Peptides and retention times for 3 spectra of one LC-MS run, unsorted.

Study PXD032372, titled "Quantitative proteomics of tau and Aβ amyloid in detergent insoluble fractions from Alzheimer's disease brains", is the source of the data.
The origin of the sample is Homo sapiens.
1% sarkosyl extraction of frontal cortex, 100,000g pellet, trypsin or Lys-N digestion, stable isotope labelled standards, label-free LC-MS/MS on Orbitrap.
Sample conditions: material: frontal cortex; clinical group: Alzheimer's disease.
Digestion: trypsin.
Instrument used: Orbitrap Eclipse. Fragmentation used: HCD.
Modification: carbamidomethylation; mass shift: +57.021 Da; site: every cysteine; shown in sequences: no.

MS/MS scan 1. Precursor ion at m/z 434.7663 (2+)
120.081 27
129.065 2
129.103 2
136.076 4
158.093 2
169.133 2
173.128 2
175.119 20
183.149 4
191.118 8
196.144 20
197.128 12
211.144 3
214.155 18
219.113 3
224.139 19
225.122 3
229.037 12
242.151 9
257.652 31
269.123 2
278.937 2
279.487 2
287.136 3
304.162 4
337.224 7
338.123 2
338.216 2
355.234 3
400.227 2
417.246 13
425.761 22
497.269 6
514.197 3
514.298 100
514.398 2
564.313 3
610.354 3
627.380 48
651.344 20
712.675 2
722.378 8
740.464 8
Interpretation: QLLPLER
Match probability: 98%
Other possibilities: n/a
Fragment matches: {"y1-NH3": 158.093, "y1": 175.119, "internal LP-CO": 183.149, "internal LP": 211.144, "a2": 214.155, "b2-H2O": 224.139, "b2-NH3": 225.122, "b2": 242.151, "y4 2+": 257.652, "y2-NH3": 287.136, "y2": 304.162, "b3-H2O": 337.224, "b3": 355.234, "y3": 417.246, "precursor-H2O 2+": 425.761, "y4-NH3": 497.269, "y4": 514.298, "y5-NH3": 610.354, "y5": 627.380, "y6": 740.464}
RT (min): 57.3

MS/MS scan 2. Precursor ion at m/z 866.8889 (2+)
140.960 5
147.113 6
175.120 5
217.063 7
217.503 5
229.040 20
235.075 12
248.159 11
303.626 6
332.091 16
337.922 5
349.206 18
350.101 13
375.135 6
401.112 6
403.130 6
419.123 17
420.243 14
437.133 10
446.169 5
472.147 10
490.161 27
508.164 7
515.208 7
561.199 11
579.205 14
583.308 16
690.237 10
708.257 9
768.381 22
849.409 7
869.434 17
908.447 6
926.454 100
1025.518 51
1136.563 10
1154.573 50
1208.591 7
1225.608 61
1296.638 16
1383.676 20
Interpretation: DSM[Oxidation]SAAEVGTGQYATTK
Match probability: 99%
Other possibilities: n/a
Fragment matches: {"y1": 147.113, "internal SM[Oxidation]-H2O": 217.063, "internal SM[Oxidation]": 235.075, "y2": 248.159, "b3-H2O": 332.091, "y3": 349.206, "b3": 350.101, "b4-H2O": 419.123, "y4": 420.243, "b4": 437.133, "b5-H2O": 490.161, "b5": 508.164, "b6-CH4SO": 515.208, "b6-H2O": 561.199, "b6": 579.205, "y5": 583.308, "b7-H2O": 690.237, "b7": 708.257, "y7": 768.381, "y8": 869.434, "y9-H2O": 908.447, "y9": 926.454, "y10": 1025.518, "y11-H2O": 1136.563, "y11": 1154.573, "y12-NH3": 1208.591, "y12": 1225.608, "y13": 1296.638, "y14": 1383.676}
RT (min): 40.1

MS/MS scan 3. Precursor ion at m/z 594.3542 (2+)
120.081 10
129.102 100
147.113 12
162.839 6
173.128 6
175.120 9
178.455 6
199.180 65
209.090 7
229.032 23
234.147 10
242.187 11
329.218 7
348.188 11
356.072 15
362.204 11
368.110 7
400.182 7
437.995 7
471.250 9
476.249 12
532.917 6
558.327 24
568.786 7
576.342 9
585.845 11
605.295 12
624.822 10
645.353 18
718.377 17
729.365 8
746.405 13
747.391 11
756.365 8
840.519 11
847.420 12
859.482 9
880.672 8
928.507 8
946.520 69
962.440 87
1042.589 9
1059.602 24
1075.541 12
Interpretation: KLSLTSPLNSK
Match probability: 99%
Other possibilities: n/a
Fragment matches: {"y1-H2O": 129.102, "y1": 147.113, "y2": 234.147, "b2": 242.187, "b3": 329.218, "y3": 348.188, "y5": 558.327, "precursor-NH3 2+": 585.845, "y6": 645.353, "y7": 746.405, "b8": 840.519, "y8": 859.482, "y9-H2O": 928.507, "y9": 946.520, "y10": 1059.602}
Likely also present: LIDELENSQK (2+, m/z 594.81): y3 362.204, y4 476.249, y6 718.377, y7 847.420, y8 962.440
RT (min): 45.1